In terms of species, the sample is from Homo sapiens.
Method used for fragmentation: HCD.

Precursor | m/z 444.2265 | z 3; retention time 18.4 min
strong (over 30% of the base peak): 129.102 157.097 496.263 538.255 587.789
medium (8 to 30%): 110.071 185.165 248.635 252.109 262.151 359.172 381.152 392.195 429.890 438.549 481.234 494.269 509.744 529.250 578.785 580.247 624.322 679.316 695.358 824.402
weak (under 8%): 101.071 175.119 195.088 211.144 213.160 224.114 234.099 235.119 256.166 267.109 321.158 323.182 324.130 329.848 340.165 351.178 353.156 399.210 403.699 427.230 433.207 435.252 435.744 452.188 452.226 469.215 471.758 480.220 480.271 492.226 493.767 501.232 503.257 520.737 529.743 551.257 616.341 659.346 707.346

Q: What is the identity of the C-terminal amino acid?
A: R, that is, arginine.

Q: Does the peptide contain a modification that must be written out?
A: Yes. To report: carbamylation on the N-terminus.

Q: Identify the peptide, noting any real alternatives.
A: (carb)-IVGGHEAQPHSR (confidence 99%)

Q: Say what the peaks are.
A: y1 +R 175.119 | y2 +S 262.151 | y3 +H 399.210 | y4 +P 496.263 | y4^2 248.635 | y5 +Q 624.322 | y6 +A 695.358 | y7 +E 824.402 | y8^2 +H 481.234 | y9^2 +G 509.744 | y9^3 340.165 | y10^2 +G 538.255 | y10^3 359.172 | y11^2 +V 587.789 | y11^3 392.195 | b1 +(carb)-I 157.097 | b2 +V 256.166 | b7 707.346 | y7-18^2 403.699 | y9-17^2 501.232 | y10-18^2 529.250 | y10-17^2 529.743 | a1 129.102 | precursor-17^3 438.549 | internal GH 195.088 | internal PH 235.119 | internal GGH 252.109 | internal HE 267.109 | internal GHE 324.130 | internal VGGH 351.178 | internal GGHE 381.152 | immonium Q 101.071 | immonium H 110.071